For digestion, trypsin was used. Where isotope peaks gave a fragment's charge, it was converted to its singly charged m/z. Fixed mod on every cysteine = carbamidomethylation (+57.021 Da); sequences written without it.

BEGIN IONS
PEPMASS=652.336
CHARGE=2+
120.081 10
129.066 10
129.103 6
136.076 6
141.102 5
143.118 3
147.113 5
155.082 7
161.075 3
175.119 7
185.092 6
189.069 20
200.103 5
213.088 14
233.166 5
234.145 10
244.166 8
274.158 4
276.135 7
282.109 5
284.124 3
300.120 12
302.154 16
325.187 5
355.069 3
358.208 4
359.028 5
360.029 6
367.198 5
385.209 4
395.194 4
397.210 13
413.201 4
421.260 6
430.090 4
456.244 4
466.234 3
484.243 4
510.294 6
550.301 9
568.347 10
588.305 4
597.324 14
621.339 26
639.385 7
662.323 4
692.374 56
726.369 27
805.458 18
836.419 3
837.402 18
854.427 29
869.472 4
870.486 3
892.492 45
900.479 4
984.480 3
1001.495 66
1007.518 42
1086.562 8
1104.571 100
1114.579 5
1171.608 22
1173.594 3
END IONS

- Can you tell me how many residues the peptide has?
  Length: 13 residues.

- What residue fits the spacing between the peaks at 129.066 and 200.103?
  It works out to 71.037, which fits alanine (A) (residue mass 71.037).

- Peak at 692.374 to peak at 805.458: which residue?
  The peaks are 113.084 apart, matching leucine or isoleucine (L/I) with residue mass 113.084.

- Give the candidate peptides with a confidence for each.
  #1 GAAPDSLAAEFVR - 0.99

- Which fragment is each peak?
  imm F	120.081
b2	129.066
y1	175.119
int(PD-CO)	185.092
b3	200.103
int(PD)	213.088
int(PDS-H2O)	282.109
int(APD)	284.124
int(PDS)	300.120
int(LAAE)	385.209
int(PDSL)	413.201
y3	421.260
int(PDSLA)	484.243
y4	550.301
y11++	588.305
y5	621.339
y6	692.374
y7	805.458
y8	892.492
y9	1007.518
y10-H2O	1086.562
y10	1104.571

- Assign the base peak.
  Identity of m/z 1104.571: y10 - the last 10 residues (PDSLAAEFVR), charge 1+.

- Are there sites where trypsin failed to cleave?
  None were missed.

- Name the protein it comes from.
  Thyroid receptor-interacting protein 11-like isoform X1 (LOC113505488, A0A7E5WV30, Trichoplusia ni), residues 1393 to 1405.